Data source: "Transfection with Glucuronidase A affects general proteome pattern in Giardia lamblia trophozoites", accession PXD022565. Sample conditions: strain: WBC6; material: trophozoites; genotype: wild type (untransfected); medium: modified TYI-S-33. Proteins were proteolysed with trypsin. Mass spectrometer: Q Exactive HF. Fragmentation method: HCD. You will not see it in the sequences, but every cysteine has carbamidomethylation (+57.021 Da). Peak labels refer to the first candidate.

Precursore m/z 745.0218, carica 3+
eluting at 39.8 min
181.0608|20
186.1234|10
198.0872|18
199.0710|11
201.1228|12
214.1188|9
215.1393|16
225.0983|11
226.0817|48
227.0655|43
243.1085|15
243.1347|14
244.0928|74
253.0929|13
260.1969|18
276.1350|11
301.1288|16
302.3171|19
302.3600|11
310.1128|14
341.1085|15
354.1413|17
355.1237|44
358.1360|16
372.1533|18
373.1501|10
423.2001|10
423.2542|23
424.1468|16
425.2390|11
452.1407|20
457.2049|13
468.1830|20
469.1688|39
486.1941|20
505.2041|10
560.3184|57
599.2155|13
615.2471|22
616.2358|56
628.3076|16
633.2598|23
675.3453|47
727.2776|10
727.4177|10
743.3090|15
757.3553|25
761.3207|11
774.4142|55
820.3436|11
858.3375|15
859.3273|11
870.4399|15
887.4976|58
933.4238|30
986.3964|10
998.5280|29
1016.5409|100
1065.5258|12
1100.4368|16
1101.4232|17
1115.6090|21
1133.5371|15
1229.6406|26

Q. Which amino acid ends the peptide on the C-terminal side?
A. K (lysine).

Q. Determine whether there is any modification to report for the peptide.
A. No modification to report.

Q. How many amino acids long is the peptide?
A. Length: 18 residues.

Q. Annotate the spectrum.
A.
  260.1969 y2
  560.3184 y4
  675.3453 y5
  774.4142 y6
  887.4976 y7
  1016.5409 y8
  1115.6090 y9
  1229.6406 y10
  244.0928 b2
  372.1533 b3
  486.1941 b4
  633.2598 b5
  761.3207 b6
  998.5280 y8-H2O
  226.0817 b2-H2O
  227.0655 b2-NH3
  354.1413 b3-H2O
  355.1237 b3-NH3
  468.1830 b4-H2O
  469.1688 b4-NH3
  615.2471 b5-H2O
  616.2358 b5-NH3
  743.3090 b6-H2O
  858.3375 b7-H2O
  859.3273 b7-NH3
  986.3964 b8-H2O
  1100.4368 b9-H2O
  1101.4232 b9-NH3
  186.1234 internal NV-CO
  214.1188 internal NV
  215.1393 internal EL-CO
  225.0983 internal DH-CO
  243.1085 internal QN
  243.1347 internal EL
  253.0929 internal DH
  276.1350 internal FQ
  301.1288 internal HY
  358.1360 internal DQN
  457.2049 internal DQNV
  505.2041 internal DQNF

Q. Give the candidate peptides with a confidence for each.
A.
1. QDQNFQDQNVELVDHYIK [0.99]

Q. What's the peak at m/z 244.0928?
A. You are looking at b2 at m/z 244.0928, which corresponds to the first 2 residues (QD), charge 1+.

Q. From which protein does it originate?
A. Uridine phosphorylase/ UPL-1 (QR46_0968, A0A132NY51), residues 198 to 215.